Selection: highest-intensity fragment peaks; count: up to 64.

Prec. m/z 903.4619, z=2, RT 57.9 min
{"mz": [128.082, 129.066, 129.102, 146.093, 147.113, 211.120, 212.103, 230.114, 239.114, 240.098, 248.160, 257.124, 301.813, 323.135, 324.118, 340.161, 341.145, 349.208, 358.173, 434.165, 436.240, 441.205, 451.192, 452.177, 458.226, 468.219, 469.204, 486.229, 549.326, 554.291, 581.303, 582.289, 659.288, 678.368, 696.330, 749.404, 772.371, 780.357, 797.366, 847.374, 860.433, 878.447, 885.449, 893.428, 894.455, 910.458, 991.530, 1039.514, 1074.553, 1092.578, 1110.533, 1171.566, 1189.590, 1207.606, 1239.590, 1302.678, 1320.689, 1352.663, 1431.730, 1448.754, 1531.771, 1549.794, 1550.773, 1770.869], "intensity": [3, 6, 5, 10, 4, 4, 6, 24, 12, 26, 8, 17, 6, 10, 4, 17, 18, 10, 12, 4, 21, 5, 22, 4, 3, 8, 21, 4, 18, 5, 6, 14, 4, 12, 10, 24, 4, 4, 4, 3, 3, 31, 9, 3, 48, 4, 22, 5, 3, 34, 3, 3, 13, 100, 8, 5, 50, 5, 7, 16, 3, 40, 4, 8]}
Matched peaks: {"y1 +K": 147.113, "y2 +T": 248.160, "y3 +T": 349.208, "y4 +S": 436.240, "y5 +L": 549.326, "y6 +E": 678.368, "y7 +A": 749.404, "y8 +E": 878.447, "y9 +L": 991.530, "y10 +T": 1092.578, "y11 +D": 1207.606, "y12 +I": 1320.689, "y13 +Q": 1448.754, "y14 +T": 1549.794, "b2 +QQ": 257.124, "b3 +T": 358.173, "b4 +Q": 486.229, "y1-H2O": 129.102, "y8-H2O": 860.433, "y11-H2O": 1189.590, "y12-H2O": 1302.678, "y13-NH3": 1431.730, "b2-H2O": 239.114, "b2-NH3": 240.098, "b3-H2O": 340.161, "b3-NH3": 341.145, "b4-H2O": 468.219, "b4-NH3": 469.204, "b5-H2O": 581.303, "b5-NH3": 582.289, "b6-H2O": 696.330, "b8-H2O": 910.458, "b9-H2O": 1039.514, "b10-H2O": 1110.533, "b11-H2O": 1239.590, "b12-H2O": 1352.663, "precursor-H2O²⁺": 894.455, "internal QT-H2O": 212.103, "internal QT": 230.114, "internal TQID": 458.226}
Matches: {"QQTQIDTLEAELSTTK": 0.99}
Elemental formula: C75H128N20O31
Share of listed intensity explained: 84%
Bonds covered: 14 of 15
Taxon: Sordaria macrospora

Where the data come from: The biological source of the sample is Sordaria macrospora. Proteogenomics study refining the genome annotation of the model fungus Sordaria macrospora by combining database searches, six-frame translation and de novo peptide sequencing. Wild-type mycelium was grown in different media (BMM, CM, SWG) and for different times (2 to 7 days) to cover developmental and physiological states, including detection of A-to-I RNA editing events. Conditions of this sample: strain: R19027 (wild type); genotype: wild type; genome: PRJNA391581; material: mycelium; time: 7 days; medium: BMM liquid medium; method: trypsin digestion, pH 8. Digestion protease: trypsin.